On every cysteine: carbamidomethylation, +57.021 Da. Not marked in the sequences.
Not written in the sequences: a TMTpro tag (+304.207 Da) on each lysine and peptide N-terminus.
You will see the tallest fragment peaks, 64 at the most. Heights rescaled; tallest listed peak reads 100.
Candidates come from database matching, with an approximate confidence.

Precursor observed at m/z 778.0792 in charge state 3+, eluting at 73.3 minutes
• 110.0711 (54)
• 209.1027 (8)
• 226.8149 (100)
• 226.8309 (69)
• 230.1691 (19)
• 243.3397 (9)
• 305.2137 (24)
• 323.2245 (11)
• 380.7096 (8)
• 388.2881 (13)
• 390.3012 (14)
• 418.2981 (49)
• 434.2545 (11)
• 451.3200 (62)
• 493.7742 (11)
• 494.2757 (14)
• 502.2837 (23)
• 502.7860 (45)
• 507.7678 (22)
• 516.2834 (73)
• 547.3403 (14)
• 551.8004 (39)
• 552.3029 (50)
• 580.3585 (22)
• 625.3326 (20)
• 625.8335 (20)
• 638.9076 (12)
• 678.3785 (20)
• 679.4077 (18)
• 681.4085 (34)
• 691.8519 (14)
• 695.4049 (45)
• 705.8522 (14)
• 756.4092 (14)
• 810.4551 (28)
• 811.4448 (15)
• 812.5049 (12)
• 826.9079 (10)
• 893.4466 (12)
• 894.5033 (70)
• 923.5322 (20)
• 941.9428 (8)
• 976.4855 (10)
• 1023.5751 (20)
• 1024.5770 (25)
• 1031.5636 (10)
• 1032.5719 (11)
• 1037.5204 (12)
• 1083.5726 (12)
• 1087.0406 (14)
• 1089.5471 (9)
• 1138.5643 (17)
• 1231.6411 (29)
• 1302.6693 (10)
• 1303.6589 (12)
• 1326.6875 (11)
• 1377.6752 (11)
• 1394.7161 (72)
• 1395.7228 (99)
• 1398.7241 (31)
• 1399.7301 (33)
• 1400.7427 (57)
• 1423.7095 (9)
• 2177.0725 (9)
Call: IFNTNHAFCLETEK - almost certain, 99%
Mods: only the fixed ones
Elemental formula: C92[13C]14H164N22[15N]4O30S
Theoretical neutral mass: 2331.2178 Da
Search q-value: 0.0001
Stretches of unproven order: F2-N3, T4-N5
Peak identities: {"y1+": 451.3200, "y2+": 580.3585, "y3+": 681.4085, "y4+": 810.4551, "y5+": 923.5322, "y6+": 1083.5726, "b1+": 418.2981, "b3+": 679.4077, "b5+": 894.5033, "b6+": 1031.5636, "b6++": 516.2834, "b7++": 551.8004, "b8++": 625.3326, "b6-NH3++": 507.7678, "b8-H2O+": 1231.6411, "a1+": 390.3012, "immonium H": 110.0711, "cleaved tag": 305.2137, "b7++ 13C": 552.3029, "b8++ 13C": 625.8335, "b6+ 13C": 1032.5719}

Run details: Enzymatic digestion was performed using trypsin. The measurements were made on Orbitrap Fusion Lumos.